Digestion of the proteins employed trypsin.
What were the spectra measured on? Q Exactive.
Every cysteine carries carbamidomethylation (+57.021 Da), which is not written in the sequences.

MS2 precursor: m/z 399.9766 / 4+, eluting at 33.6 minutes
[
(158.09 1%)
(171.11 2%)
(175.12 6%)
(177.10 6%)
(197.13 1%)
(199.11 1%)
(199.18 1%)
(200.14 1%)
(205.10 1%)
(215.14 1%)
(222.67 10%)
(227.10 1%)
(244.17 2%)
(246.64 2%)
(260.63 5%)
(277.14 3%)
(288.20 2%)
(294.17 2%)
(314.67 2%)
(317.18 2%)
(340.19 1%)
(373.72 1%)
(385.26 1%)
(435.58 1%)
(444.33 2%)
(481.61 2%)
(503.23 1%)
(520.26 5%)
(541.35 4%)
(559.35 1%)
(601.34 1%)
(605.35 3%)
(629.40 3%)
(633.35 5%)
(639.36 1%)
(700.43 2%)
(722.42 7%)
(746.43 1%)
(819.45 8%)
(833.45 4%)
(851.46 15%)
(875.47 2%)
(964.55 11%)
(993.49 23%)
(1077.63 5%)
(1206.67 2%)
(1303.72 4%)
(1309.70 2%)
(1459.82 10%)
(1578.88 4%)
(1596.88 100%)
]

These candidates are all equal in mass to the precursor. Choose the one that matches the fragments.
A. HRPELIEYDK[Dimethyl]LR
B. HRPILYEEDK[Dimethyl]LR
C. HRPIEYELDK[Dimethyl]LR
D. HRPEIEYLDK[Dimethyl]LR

It is A, HRPELIEYDK[Dimethyl]LR. The counts of b and y ions that match are 21 for A, 10 for B, 13 for C and 16 for D.

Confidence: 0.90
Peak labels:
175.12	y1
288.20	y2
444.33	y3
222.67	y3 2+
559.35	y4
722.42	y5
851.46	y6
964.55	y7
1077.63	y8
1206.67	y9
1303.72	y10
1459.82	y11
294.17	b2
520.26	b4
260.63	b4 2+
633.35	b5
317.18	b5 2+
746.43	b6
373.72	b6 2+
875.47	b7
1309.70	b10
158.09	y1-NH3
833.45	y6-H2O
277.14	b2-NH3
503.23	b4-NH3
605.35	a5
1596.88	precursor
340.19	internal PEL